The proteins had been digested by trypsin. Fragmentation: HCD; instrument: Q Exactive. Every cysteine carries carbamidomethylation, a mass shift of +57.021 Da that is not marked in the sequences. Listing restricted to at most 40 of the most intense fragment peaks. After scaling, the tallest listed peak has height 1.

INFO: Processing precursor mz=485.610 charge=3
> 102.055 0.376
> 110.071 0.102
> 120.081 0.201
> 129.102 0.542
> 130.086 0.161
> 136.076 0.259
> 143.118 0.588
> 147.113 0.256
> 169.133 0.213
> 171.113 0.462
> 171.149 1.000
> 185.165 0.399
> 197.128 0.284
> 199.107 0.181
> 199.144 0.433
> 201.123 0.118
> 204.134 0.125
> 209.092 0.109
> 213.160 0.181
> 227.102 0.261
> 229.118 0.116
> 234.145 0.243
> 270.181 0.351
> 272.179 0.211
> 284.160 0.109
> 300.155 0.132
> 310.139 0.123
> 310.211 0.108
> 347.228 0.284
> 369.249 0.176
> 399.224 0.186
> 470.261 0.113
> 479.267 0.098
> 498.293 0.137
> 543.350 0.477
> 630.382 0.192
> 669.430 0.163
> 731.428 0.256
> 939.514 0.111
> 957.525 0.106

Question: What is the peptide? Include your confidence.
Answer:
#1 VVAVEPETSPVLSK (almost certain)

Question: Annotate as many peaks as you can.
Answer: y1 147.113, y2 234.145, y3 347.228, y5 543.350, y5^2+ 272.179, y6 630.382, y7 731.428, y9 957.525, y9^2+ 479.267, b2 199.144, b3 270.181, b4 369.249, b5 498.293, y1-H2O 129.102, y1-NH3 130.086, y9-H2O 939.514, y9-H2O^2+ 470.261, a2 171.149, internal VA-CO 143.118, internal PV-CO 169.133, internal VA 171.113, internal VL-CO 185.165, internal PV 197.128, internal EP-CO 199.107, internal LS 201.123, internal EP-H2O 209.092, internal VL 213.160, internal EP 227.102, internal VE 229.118, internal SPV 284.160, internal AVE 300.155, internal PVL 310.211, internal VAVE 399.224, immonium E 102.055

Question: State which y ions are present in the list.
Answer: y1, y2, y3, y5, y6, y7 and y9.

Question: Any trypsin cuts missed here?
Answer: The peptide contains none.

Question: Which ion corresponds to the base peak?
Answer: You are looking at a2 at m/z 171.149, which corresponds to the first 2 residues (VV), charge 1+, minus CO.